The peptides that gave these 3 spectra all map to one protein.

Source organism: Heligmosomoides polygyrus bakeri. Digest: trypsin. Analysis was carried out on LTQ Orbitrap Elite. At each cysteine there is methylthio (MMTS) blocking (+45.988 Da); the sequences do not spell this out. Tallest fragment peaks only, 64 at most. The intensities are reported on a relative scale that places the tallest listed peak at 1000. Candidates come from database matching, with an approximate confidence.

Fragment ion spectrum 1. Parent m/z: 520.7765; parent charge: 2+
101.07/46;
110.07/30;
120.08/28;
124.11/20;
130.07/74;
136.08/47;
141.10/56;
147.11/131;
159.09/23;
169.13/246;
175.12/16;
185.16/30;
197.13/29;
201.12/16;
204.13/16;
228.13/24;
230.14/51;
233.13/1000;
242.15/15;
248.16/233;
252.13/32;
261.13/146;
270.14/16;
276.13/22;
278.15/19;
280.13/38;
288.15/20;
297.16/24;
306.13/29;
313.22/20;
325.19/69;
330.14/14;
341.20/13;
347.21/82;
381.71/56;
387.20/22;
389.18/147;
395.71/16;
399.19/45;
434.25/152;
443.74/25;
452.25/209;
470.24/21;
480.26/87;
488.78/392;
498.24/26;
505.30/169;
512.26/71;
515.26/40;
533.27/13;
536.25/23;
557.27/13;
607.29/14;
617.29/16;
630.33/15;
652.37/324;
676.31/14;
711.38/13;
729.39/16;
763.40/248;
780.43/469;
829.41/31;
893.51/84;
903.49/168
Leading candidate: M(+15.99)IQFASVTK (0.99)
Labelled peaks:
m/z 147.11: y1
m/z 197.13: b2-CH4SO
m/z 201.12: VT internal
m/z 233.13: a2
m/z 242.15: IQ internal
m/z 248.16: y2
m/z 261.13: b2
m/z 276.13: QF internal
m/z 325.19: b3-CH4SO
m/z 381.71: y7-H2O²⁺
m/z 389.18: b3
m/z 488.78: precursor-CH4SO²⁺
m/z 505.30: y5
m/z 512.26: precursor-NH3²⁺
m/z 536.25: b4
m/z 607.29: b5
m/z 630.33: b6-CH4SO
m/z 652.37: y6
m/z 676.31: b6-H2O
m/z 729.39: b7-CH4SO
m/z 763.40: y7-NH3
m/z 780.43: y7
m/z 893.51: y8

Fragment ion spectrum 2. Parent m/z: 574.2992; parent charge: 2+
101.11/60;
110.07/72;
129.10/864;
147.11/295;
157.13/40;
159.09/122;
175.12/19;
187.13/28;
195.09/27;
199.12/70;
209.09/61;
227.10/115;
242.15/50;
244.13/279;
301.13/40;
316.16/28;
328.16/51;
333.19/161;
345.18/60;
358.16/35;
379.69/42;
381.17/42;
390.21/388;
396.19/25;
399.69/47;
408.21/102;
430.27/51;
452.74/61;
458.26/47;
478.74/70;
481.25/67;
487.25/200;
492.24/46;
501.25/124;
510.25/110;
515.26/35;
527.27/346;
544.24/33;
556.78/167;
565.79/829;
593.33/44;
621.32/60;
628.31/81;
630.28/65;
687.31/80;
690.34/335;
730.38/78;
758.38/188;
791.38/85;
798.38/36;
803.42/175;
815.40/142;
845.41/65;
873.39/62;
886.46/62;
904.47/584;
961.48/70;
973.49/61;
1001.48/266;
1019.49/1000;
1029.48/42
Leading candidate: KDTLYHGWK (0.99)
Labelled peaks:
m/z 101.11: a1
m/z 110.07: imm H
m/z 129.10: y1-H2O
m/z 147.11: y1
m/z 159.09: imm W
m/z 195.09: HG internal
m/z 227.10: b2-NH3
m/z 244.13: b2
m/z 316.16: y2-NH3
m/z 333.19: y2
m/z 345.18: b3
m/z 379.69: b6²⁺
m/z 381.17: HGW internal
m/z 390.21: y3
m/z 399.69: b7-NH3²⁺
m/z 408.21: b7²⁺
m/z 430.27: a4
m/z 452.74: y7²⁺
m/z 458.26: b4
m/z 492.24: b8-H2O²⁺
m/z 501.25: b8²⁺
m/z 510.25: y8²⁺
m/z 515.26: TLYH internal
m/z 527.27: y4
m/z 565.79: precursor-NH3²⁺
m/z 593.33: a5
m/z 621.32: b5
m/z 690.34: y5
m/z 730.38: a6
m/z 758.38: b6
m/z 798.38: b7-NH3
m/z 803.42: y6
m/z 815.40: b7
m/z 886.46: y7-H2O
m/z 904.47: y7
m/z 973.49: a8
m/z 1001.48: b8
m/z 1019.49: y8

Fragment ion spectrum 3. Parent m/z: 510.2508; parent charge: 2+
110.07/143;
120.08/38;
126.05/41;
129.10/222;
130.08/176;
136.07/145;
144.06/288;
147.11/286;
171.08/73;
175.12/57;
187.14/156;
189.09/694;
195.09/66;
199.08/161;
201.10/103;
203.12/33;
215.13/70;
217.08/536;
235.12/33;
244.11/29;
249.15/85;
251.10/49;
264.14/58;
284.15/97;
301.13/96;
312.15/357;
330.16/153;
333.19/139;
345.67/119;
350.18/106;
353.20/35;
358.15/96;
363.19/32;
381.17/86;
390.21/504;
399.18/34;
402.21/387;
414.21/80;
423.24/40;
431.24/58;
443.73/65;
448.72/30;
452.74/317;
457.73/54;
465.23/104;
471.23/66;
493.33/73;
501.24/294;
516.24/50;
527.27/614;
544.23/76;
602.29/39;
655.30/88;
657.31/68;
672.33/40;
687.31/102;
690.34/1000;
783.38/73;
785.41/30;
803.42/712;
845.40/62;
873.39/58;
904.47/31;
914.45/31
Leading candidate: DTLYHGWK (0.99)
Labelled peaks:
m/z 110.07: imm H
m/z 136.07: imm Y
m/z 147.11: y1
m/z 189.09: a2
m/z 195.09: HG internal
m/z 217.08: b2
m/z 244.11: GW internal
m/z 264.14: y4²⁺
m/z 301.13: YH internal
m/z 312.15: b3-H2O
m/z 330.16: b3
m/z 333.19: y2
m/z 345.67: y5²⁺
m/z 358.15: YHG internal
m/z 381.17: HGW internal
m/z 390.21: y3
m/z 402.21: y6²⁺
m/z 414.21: LYH internal
m/z 443.73: y7-H2O²⁺
m/z 452.74: y7²⁺
m/z 471.23: LYHG internal
m/z 501.24: precursor-H2O²⁺
m/z 527.27: y4
m/z 544.23: YHGW internal
m/z 687.31: b6
m/z 690.34: y5
m/z 803.42: y6
m/z 845.40: a7
m/z 873.39: b7
m/z 904.47: y7

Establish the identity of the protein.
FABP domain-containing protein (HPBE_LOCUS7581, A0A183FKC6).

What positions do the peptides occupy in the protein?
MIQFASVTK (61-69), KDTLYHGWK (88-96), DTLYHGWK (89-96).

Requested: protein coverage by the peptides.
18 of 176 residues covered (10%).